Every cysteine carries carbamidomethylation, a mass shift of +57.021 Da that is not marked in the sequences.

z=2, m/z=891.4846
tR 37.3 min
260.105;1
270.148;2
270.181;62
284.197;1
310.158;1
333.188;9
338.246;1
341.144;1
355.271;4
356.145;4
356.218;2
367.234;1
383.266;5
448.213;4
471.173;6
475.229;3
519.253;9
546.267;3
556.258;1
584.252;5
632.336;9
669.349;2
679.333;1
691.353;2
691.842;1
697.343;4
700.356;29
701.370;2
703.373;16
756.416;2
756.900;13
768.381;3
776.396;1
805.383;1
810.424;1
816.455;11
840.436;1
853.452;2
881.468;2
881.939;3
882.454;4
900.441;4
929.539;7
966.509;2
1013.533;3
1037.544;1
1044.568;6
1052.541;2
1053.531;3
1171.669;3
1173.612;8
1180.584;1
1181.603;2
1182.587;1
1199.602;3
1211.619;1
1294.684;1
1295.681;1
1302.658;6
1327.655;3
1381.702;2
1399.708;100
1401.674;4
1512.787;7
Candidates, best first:
1) GLVLPEEDLLALADTGR, confident, 99%
PTMs: none; Molecular formula: C78H132N20O27; Theoretical neutral mass: 1780.9571 Da; Precursor error: -1.4 ppm; Intensity explained: 81%; Cleavages seen: 12 of 16; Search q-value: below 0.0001; From protein: Uncharacterized protein (MXAN_2365, Q1D9T8); Neutral mass: 1780.955 Da
Annotation: y3 = 333.19 | y4 = 448.21 | y5 = 519.25 | y6 = 632.34 | y7 = 703.37 | y8 = 816.46 | y9 = 929.54 | y10 = 1044.57 | y11 = 1173.61 | y12 = 1302.66 | y13 = 1399.71 | y13++ = 700.36 | y14 = 1512.79 | y14++ = 756.90 | b3 = 270.18 | b4 = 383.27 | b9 = 966.51 | y13-H2O = 1381.70 | y13-H2O++ = 691.35 | y13-NH3++ = 691.84 | a4 = 355.27 | int. PEE = 356.15 | int. PEED = 471.17 | int. PEEDL = 584.25 | int. PEEDLL = 697.34

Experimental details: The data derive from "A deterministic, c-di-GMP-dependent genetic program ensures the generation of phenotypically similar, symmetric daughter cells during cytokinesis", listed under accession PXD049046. Taxon: Myxococcus xanthus. Recorded for this sample: material: cells; treatment: biotin 100 µM and cephalexin 35 µg/ml; time: 4 h; medium: 1% CTT liquid medium; extract: streptavidin enrichment of biotinylated proteins, on-bead tryptic digest. Enzyme used for proteolysis: trypsin. Recorded with HCD fragmentation (instrument: Orbitrap Exploris 480).